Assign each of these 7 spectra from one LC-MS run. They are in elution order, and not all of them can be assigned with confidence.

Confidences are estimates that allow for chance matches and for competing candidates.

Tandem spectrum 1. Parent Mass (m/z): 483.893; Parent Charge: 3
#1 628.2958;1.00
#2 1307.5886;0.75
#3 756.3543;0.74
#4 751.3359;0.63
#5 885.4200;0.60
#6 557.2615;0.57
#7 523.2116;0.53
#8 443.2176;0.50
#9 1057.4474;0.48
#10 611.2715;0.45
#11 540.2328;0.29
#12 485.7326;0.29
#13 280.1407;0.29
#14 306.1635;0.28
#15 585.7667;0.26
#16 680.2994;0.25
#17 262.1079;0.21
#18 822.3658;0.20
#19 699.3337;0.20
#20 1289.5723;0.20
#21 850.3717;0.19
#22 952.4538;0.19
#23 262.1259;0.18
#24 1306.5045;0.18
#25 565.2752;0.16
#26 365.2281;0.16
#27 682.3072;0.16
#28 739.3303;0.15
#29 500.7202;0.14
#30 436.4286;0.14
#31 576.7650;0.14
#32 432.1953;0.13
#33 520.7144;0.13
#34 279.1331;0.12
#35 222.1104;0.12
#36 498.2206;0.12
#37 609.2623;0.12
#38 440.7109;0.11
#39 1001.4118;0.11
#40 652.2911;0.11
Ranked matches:
  AAHLGDEGAANHMR (prob. 99%)
Calculated mass: 1448.6579 Da | Protein: N-succinylarginine dihydrolase 1 (astB1, Q9AAL4)
Annotation:
* 306.1635 = y2
* 443.2176 = y3
* 222.1104 = y3(2+)
* 557.2615 = y4
* 279.1331 = y4(2+)
* 628.2958 = y5
* 699.3337 = y6
* 756.3543 = y7
* 500.7202 = y9(2+)
* 1057.4474 = y10
* 585.7667 = y11(2+)
* 1307.5886 = y12
* 280.1407 = b3
* 565.2752 = b6
* 751.3359 = b8
* 822.3658 = b9
* 540.2328 = y4-17
* 611.2715 = y5-17
* 682.3072 = y6-17
* 739.3303 = y7-17
* 520.7144 = y10-17(2+)
* 576.7650 = y11-18(2+)
* 1289.5723 = y12-18
* 262.1259 = b3-18

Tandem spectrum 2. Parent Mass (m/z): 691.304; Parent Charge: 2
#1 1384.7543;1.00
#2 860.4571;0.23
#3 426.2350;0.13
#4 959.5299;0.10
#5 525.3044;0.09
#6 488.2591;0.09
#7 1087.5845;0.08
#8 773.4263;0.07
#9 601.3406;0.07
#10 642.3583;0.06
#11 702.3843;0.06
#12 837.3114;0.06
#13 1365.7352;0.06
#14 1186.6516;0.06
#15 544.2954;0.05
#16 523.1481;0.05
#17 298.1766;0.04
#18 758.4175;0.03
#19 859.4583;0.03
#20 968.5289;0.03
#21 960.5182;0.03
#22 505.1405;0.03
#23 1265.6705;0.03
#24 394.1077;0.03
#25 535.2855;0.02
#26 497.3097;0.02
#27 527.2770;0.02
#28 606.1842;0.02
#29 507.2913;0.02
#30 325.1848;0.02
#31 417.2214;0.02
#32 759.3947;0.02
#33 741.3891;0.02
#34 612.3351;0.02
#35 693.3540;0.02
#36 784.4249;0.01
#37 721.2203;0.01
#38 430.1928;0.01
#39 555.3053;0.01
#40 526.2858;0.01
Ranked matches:
  C[Pyro-carbamidomethyl]DYTTNVVQNGK (prob. 40%)
Annotation:
* 758.4175 = y7
* 859.4583 = y8
* 960.5182 = y9
* 523.1481 = b4
* 837.3114 = b7
* 741.3891 = y7-17
* 505.1405 = b4-18
* 606.1842 = b5-18
* 721.2203 = b6-17
* 394.1077 = a3

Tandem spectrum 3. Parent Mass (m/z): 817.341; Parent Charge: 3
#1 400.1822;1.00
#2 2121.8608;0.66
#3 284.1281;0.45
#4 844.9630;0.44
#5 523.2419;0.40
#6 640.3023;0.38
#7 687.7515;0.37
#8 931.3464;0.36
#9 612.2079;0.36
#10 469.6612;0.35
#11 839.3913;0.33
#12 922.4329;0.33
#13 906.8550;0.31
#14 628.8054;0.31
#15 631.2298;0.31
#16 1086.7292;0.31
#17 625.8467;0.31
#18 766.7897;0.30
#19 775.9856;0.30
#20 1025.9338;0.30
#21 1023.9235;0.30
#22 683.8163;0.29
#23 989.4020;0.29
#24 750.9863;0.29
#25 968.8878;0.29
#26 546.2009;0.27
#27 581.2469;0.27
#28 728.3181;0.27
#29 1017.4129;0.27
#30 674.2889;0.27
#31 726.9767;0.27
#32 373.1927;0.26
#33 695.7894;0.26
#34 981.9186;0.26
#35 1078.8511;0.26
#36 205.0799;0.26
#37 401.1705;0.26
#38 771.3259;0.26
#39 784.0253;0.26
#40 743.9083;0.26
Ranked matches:
  AGEAAPAAAETPAEEAPAAETEEGEG, carrying an aluminium ion in place of three protons (+23.958 Da) at an undetermined site (prob. 40%)
Annotation:
* 205.0799 = y2
* 2121.8608 = y22
* 400.1822 = b5
* 839.3913 = b10
* 922.4329 = b11-18

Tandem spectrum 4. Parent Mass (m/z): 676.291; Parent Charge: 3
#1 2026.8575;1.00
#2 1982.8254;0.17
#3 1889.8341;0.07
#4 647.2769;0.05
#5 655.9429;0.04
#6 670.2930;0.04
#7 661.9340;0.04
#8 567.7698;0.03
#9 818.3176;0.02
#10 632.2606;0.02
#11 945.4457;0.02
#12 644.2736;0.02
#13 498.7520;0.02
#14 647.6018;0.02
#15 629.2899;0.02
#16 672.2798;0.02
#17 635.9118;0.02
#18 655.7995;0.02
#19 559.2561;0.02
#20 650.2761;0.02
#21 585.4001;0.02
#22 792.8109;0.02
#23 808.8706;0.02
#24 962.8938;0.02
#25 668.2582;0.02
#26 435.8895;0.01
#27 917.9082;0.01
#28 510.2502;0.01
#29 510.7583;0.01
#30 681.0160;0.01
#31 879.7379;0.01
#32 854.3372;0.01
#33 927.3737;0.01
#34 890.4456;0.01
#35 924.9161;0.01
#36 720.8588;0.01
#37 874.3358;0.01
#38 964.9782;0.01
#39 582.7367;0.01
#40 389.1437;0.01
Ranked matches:
  VGFAYTDTDRENYNPAR plus a calcium ion in place of two protons (+37.947 Da), site not determined (prob. 40%)
Annotation:
* 510.2502 = y8(2+)
* 567.7698 = y9(2+)
* 582.7367 = b10(2+)
* 559.2561 = y9-17(2+)
* 818.3176 = y13-17(2+)
* 927.3737 = y15-17(2+)
* 670.2930 = precursor-18(3+)
* 2026.8575 = precursor

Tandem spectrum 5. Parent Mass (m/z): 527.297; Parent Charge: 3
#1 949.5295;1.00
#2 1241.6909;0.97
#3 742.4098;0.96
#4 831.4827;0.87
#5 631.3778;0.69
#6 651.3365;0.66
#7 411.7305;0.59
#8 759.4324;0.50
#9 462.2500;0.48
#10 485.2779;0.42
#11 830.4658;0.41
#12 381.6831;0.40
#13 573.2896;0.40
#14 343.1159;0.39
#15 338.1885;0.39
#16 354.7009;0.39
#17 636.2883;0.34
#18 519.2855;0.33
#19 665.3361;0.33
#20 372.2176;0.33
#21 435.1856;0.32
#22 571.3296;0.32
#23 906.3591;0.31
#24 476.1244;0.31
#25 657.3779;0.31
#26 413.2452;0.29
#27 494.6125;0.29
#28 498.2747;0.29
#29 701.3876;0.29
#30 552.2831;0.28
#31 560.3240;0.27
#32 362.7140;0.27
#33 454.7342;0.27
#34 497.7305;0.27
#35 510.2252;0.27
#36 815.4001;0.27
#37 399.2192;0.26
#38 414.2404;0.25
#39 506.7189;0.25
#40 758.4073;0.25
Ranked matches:
  VGT[Dehydrated]VTPNVAQAVKDAK (prob. 25%)
  VGTVT[Dehydrated]PNVAQAVKDAK (prob. 10%)
The fragments leave the site open.
Annotation (best match):
* 631.3778 = y6
* 759.4324 = y7
* 830.4658 = y8
* 1241.6909 = y12
* 651.3365 = b7
* 742.4098 = y7-17
* 519.2855 = b6-18

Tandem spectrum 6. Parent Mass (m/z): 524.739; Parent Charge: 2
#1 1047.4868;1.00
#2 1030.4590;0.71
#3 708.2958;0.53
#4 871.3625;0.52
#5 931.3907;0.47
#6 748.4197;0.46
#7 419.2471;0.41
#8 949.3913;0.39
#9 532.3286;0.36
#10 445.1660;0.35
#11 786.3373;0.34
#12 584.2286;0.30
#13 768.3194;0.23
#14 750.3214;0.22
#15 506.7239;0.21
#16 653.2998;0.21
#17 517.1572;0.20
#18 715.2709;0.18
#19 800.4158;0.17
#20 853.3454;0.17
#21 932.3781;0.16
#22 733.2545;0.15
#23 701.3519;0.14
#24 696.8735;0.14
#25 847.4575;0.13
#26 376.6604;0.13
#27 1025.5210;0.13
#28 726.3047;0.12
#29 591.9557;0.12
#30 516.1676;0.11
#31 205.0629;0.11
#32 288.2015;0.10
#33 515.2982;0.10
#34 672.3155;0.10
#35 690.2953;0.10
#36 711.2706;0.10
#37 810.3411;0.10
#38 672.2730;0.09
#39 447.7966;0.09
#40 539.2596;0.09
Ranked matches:
  VYDDLMLR + an aluminium ion in place of three protons (+23.958 Da) (site open) (prob. 90%)
Protein: TonB-dependent receptor (CCNA_02910, A0A0H3CBS1)
Annotation:
* 288.2015 = y2
* 419.2471 = y3
* 532.3286 = y4
* 786.3373 = y6
* 949.3913 = y7
* 517.1572 = b4
* 515.2982 = y4-17
* 768.3194 = y6-18
* 931.3907 = y7-18
* 932.3781 = y7-17

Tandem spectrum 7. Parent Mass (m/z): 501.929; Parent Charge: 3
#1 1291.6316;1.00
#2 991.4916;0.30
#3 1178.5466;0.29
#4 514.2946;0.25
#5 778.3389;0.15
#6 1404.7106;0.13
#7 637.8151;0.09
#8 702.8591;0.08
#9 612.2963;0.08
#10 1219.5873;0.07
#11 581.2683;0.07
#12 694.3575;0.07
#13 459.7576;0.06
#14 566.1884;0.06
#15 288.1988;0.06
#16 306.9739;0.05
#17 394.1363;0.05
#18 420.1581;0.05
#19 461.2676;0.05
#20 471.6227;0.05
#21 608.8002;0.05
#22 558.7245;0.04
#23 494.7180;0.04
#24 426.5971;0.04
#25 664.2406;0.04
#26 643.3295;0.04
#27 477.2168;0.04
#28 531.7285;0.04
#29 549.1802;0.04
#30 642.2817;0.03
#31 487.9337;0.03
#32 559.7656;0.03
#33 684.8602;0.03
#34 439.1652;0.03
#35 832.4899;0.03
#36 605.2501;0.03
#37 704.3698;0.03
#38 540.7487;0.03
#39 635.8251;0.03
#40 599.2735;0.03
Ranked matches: no confident match

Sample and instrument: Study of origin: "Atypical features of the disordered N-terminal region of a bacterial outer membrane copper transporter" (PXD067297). Sample organism: Caulobacter vibrioides NA1000. Sample details: strain: NA1000; medium: PYE. The digestion used trypsin. The spectra were recorded on timsTOF Pro.